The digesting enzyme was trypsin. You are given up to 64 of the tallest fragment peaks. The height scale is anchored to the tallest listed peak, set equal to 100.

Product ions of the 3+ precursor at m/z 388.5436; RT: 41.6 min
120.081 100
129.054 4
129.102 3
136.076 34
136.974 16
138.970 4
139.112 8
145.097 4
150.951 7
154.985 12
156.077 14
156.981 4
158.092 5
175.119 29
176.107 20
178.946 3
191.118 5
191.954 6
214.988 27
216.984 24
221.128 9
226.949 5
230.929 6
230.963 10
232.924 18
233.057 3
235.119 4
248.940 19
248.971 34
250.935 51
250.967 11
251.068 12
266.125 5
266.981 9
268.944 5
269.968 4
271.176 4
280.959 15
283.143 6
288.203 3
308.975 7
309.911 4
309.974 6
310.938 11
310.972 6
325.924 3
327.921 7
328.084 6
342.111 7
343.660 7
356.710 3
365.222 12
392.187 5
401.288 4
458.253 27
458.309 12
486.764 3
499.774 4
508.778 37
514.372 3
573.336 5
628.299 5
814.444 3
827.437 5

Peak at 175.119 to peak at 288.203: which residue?
The match is leucine or isoleucine (L/I): gap 113.084, residue mass 113.084.

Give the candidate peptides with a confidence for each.
FTADRDGLLR
Conf.: confident, 99%
Close rivals: none close

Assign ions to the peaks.
120.081 (Imm-F), 158.092 (y1-NH3), 175.119 (y1), 221.128 (a2), 271.176 (y2-NH3), 288.203 (y2), 356.710 (y6-NH3(2+)), 365.222 (y6(2+)), 401.288 (y3), 458.253 (y8(2+)), 458.309 (y4), 499.774 (y9-H2O(2+)), 508.778 (y9(2+)), 573.336 (y5), 827.437 (y7-NH3)

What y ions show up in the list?
y1, y2, y3, y4, y5, y6, y8 and y9.

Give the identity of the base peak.
The signal at m/z 120.081 is annotated Imm-F: the immonium ion of phenylalanine.

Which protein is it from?
Aconitate hydratase A (acnA, A0A918UQ99, Echinicola pacifica), residues 399 to 408.